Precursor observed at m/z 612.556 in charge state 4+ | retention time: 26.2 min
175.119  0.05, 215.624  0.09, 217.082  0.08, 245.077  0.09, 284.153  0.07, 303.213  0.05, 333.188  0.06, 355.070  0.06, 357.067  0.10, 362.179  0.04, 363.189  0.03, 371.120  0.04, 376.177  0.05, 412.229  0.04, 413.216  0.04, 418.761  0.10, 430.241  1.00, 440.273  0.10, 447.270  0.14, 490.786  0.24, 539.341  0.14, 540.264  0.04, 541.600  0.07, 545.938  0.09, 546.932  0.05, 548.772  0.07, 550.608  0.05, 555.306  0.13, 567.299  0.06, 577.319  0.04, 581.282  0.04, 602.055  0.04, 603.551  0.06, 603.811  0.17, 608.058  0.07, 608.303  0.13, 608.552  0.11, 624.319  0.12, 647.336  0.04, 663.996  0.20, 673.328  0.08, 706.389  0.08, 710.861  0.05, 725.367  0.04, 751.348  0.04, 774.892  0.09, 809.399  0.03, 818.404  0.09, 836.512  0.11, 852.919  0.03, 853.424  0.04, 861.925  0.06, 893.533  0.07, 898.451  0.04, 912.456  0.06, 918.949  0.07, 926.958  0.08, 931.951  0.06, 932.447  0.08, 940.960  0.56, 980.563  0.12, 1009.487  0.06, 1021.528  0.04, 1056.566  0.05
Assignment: RIYTTALSDRDQAGSSTGHPASR, 0.99
Modifications: none | Elemental formula: C100H163N35O37 | Matched intensity: 56% | Order not fixed by the main ion series: R1-A6, L7-D9, R10-Q12, A13-G14, A21-S22
Fragment assignments: 175.119 is y1; 333.188 is y3; 430.241 is y4; 215.624 is y4 2+; 567.299 is y5; 284.153 is y5 2+; 624.319 is y6; 725.367 is y7; 363.189 is y7 2+; 581.282 is y17 3+; 706.389 is b6; 1021.528 is b9; 710.861 is b12 2+; 774.892 is b14 2+; 818.404 is b15 2+; 545.938 is b15 3+; 861.925 is b16 2+; 912.456 is b17 2+; 940.960 is b18 2+; 1009.487 is b19 2+; 673.328 is b19 3+; 412.229 is y4-H2O; 413.216 is y4-NH3; 809.399 is b15-H2O 2+; 852.919 is b16-H2O 2+; 931.951 is b18-H2O 2+; 932.447 is b18-NH3 2+; 608.058 is parent-H2O 4+; 608.303 is parent-NH3 4+; 608.552 is parent-NH3 4+ iso1; 853.424 is b16-H2O 2+ iso1

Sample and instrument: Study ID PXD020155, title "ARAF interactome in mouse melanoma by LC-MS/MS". The sample material stems from Mus musculus. Recorded for this sample: strain: NRAS-mutated mouse melanoma cells; material: cultured melanoma cells; medium: HAM F-12 with 10% fetal bovine serum; extract: anti-ARAF immunoprecipitation, on-bead tryptic digest. Digestion protease: trypsin. Measured on Q Exactive HF-X (HCD).